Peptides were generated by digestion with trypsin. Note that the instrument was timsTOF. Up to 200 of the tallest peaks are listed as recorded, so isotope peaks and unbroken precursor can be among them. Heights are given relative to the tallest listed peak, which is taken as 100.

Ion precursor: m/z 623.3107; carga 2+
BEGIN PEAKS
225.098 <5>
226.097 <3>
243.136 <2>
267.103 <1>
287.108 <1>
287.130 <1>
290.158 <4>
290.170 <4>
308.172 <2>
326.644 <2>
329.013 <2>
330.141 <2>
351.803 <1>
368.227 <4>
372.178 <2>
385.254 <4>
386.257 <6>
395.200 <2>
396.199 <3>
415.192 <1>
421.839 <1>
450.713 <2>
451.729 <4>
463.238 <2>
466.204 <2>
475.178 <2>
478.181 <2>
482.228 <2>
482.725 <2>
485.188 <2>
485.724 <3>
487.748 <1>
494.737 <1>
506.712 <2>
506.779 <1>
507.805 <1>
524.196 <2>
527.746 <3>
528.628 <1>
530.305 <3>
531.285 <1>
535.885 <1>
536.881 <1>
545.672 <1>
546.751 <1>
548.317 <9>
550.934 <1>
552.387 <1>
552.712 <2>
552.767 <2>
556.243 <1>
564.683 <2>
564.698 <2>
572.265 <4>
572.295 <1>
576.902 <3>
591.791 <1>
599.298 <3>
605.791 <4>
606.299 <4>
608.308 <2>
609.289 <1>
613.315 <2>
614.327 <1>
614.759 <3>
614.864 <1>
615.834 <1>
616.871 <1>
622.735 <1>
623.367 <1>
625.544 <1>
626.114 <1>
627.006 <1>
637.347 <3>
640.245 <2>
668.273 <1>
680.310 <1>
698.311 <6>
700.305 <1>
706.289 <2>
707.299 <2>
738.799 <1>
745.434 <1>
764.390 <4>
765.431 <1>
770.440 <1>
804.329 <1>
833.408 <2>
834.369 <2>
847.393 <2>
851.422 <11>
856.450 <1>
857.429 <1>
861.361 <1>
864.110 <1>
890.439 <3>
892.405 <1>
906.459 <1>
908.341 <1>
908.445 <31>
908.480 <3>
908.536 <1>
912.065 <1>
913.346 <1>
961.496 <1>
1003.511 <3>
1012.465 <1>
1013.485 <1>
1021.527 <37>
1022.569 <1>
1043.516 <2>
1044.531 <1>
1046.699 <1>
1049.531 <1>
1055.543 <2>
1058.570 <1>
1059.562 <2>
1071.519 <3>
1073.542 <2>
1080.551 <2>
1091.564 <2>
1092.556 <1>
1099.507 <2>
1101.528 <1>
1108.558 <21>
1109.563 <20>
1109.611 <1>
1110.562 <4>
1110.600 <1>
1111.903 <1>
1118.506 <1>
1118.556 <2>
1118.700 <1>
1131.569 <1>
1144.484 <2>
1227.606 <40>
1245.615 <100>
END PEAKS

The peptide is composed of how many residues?
Residue count: 11.

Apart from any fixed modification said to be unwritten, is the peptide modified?
None to report.

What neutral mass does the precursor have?
1244.607 Da = 2 × (m/z − 1.00728).

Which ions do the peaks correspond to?
1245.615 -> precursor+, 1021.527 -> y9+, 908.445 -> y8+, 1108.558 -> y10+, 1109.563 -> y10+ 13C, 851.422 -> y7+, 548.317 -> y4+, 698.311 -> b7+, 225.098 -> b2+, 368.227 -> y3-NH3+, 385.254 -> y3+, 1110.562 -> y10+ 13C2, 764.390 -> y6+, 890.439 -> y8-H2O+, 1003.511 -> y9-H2O+, 530.305 -> y4-H2O+, 395.200 -> b4+, 833.408 -> y7-H2O+, 531.285 -> y4-NH3+

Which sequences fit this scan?
1) HSLGSSEYPLR | very strong, 99%

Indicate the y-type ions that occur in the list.
y3, y4, y6, y7, y8, y9 and y10.

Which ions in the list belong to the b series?
b2, b4 and b7.

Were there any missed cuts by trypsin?
Missed sites: 0.

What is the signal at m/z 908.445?
m/z 908.445 is labelled y8+, which refers to the last 8 residues (GSSEYPLR), charge 1+.